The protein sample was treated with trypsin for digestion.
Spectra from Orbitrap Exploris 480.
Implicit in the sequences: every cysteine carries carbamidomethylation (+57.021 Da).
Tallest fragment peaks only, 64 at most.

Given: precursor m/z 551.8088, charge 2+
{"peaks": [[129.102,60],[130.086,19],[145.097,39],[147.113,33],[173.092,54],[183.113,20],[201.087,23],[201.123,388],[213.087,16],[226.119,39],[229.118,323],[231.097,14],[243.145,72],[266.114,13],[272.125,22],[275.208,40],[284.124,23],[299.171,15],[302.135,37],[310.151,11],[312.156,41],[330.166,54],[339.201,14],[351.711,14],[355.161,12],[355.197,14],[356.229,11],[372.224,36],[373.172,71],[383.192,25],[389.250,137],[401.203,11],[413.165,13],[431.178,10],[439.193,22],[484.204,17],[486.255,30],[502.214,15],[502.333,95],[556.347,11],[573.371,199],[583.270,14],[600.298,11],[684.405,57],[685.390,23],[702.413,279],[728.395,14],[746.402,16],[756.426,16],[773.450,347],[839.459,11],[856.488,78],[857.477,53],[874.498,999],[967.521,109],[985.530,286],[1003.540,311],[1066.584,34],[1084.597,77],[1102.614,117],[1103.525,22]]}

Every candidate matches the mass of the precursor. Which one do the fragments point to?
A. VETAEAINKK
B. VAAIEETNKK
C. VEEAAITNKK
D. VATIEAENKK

A, sequence VETAEAINKK. How many b and y ions match? 13 for A, 4 for B, 6 for C and 4 for D.

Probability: 0.99
Peak labels: y1-H2O at 129.102, y1-NH3 at 130.086, internal-TA-CO at 145.097, y1 at 147.113, internal-TA at 173.092, internal-AE at 201.087, a2 at 201.123, internal-ET-H2O at 213.087, b2 at 229.118, internal-ET at 231.097, internal-NK at 243.145, internal-AEA at 272.125, y2 at 275.208, internal-ETA-H2O at 284.124, internal-AIN at 299.171, internal-ETA at 302.135, b3-H2O at 312.156, b3 at 330.166, y6^2+ at 351.711, internal-INK at 356.229, y3-NH3 at 372.224, internal-TAEA at 373.172, b4-H2O at 383.192, y3 at 389.250, b4 at 401.203, internal-ETAE at 431.178, y4 at 502.333, y5-NH3 at 556.347, y5 at 573.371, b6-H2O at 583.270, y6-H2O at 684.405, y6-NH3 at 685.390, y6 at 702.413, y7-NH3 at 756.426, y7 at 773.450, y8-H2O at 856.488, y8-NH3 at 857.477, y8 at 874.498, y9-H2O at 985.530, y9 at 1003.540, precursor at 1102.614